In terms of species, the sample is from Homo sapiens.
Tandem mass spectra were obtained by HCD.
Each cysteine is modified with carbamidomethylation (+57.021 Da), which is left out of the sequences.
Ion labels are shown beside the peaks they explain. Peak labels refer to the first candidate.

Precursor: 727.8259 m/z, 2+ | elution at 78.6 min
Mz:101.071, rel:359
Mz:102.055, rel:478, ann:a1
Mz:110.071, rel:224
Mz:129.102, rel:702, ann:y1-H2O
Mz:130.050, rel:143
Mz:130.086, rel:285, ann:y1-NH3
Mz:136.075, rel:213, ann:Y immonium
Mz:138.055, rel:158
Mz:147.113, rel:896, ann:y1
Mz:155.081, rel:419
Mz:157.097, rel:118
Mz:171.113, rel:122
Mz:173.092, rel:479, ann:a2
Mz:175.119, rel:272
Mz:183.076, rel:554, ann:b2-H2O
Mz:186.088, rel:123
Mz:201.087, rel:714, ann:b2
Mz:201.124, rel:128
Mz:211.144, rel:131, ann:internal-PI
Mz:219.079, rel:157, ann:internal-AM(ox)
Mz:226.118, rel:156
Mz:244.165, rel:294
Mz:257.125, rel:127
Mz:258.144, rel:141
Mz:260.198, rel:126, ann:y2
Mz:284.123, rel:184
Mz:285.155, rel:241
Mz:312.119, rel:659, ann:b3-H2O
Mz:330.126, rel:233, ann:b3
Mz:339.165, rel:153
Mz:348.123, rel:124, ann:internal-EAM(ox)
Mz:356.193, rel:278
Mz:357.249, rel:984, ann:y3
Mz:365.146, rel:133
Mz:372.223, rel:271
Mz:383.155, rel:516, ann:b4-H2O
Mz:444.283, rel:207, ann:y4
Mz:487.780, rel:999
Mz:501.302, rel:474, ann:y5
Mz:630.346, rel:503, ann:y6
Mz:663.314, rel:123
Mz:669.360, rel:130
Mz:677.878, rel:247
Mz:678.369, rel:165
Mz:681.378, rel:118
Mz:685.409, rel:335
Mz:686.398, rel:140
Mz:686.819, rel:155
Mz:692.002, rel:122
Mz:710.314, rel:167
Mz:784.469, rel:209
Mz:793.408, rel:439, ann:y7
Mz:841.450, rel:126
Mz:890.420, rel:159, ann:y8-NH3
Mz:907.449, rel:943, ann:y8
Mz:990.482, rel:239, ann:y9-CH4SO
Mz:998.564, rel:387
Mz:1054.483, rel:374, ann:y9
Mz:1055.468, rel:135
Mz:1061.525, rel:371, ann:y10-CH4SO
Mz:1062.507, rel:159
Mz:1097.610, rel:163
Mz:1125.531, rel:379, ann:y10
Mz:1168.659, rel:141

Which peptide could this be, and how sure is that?
* EAEAM(ox)NYEGSPIK: almost certain